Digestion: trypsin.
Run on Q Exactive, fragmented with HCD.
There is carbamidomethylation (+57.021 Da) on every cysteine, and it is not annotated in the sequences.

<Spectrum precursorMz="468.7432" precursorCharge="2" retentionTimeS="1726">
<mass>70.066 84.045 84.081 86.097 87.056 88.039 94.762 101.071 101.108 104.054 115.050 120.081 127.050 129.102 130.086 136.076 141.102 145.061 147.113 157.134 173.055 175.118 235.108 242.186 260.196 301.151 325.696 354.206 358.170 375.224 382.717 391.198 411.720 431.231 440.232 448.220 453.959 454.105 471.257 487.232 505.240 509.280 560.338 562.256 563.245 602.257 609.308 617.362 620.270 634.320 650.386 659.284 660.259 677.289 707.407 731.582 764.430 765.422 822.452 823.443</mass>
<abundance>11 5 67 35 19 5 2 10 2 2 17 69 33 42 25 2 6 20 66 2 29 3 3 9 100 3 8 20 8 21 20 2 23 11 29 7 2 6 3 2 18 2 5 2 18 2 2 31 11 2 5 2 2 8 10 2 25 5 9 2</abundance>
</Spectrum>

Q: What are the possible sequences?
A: GDFK[GG]DIK
Est. probability: 99%
Other candidates: nothing close

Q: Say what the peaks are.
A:
* 84.08 = immonium K-NH3
* 86.10 = immonium L/I
* 88.04 = immonium D
* 101.11 = immonium K
* 120.08 = immonium F
* 129.10 = y1-H2O
* 130.09 = y1-NH3
* 145.06 = a2
* 147.11 = y1
* 173.06 = b2
* 242.19 = y2-H2O
* 260.20 = y2
* 358.17 = internal-K[GG]D
* 375.22 = y3
* 382.72 = y5++
* 431.23 = y6-H2O++
* 440.23 = y6++
* 471.26 = internal-K[GG]DI
* 505.24 = internal-DFK[GG]
* 562.26 = b4
* 617.36 = y4
* 620.27 = internal-DFK[GG]D
* 659.28 = b5-H2O
* 660.26 = b5-NH3
* 677.29 = b5
* 764.43 = y5

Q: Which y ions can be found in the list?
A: y1, y2, y3, y4, y5 and y6.